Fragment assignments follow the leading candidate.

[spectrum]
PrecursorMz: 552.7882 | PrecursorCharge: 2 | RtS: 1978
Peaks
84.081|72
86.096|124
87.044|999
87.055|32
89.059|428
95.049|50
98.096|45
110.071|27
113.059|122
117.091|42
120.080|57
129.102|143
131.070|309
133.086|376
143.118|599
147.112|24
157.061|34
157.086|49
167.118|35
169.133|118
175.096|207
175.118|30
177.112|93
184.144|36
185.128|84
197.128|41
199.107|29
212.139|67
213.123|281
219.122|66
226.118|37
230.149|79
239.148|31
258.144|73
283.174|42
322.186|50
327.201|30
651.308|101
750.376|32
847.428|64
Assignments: {"175.12": "y1 +R", "322.19": "y2 +F", "651.31": "y5 +AEE", "750.38": "y6 +V", "847.43": "y7 +P", "258.14": "b2 +[Carbamidomethyl]-LS", "143.12": "a1", "230.15": "a2", "327.20": "a3", "86.10": "L/I immonium", "120.08": "F immonium"}
Interpretation: [Carbamidomethyl]-LSPVAEEFR, fair, 70%; alternatively another sequence or form, speculative, 30%

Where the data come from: The digestion used trypsin. These are HCD spectra.